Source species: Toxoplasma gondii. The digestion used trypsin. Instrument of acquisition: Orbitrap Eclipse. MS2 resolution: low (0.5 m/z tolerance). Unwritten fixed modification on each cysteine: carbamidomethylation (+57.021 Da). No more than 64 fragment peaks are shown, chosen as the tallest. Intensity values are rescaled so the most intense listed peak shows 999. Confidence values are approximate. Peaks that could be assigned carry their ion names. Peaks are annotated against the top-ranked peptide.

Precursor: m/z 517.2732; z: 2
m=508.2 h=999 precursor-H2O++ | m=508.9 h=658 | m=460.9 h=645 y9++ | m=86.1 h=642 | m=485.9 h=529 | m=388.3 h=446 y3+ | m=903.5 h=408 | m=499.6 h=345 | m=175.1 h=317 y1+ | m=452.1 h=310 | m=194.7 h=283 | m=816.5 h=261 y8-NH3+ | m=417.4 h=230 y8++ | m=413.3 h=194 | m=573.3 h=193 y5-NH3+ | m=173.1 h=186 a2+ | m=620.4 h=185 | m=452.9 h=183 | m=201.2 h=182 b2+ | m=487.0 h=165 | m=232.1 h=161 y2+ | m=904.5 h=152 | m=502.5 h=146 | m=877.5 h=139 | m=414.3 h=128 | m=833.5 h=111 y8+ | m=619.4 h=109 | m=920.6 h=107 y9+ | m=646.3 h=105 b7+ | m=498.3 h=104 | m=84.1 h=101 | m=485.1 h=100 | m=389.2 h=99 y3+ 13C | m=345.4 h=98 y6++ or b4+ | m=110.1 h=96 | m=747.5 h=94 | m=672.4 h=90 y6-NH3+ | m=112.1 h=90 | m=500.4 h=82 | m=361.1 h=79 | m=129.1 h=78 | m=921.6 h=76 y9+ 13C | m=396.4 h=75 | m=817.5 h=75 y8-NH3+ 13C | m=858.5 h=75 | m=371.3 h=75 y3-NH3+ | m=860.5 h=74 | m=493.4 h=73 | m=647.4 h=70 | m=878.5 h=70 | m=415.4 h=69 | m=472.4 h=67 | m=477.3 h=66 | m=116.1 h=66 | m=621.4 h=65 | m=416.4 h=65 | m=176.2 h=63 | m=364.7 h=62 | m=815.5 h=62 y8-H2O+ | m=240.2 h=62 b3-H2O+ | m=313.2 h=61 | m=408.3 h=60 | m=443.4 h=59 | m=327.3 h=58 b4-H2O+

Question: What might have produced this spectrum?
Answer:
  ISGSVSDRGR, probability 0.99

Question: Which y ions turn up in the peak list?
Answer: y1, y2, y3, y8 and y9.

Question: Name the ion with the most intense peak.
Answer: The m/z 508.2 peak is precursor-H2O++, meaning the whole peptide after loss of water.

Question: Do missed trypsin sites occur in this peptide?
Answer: 1; cleavage was missed after R8.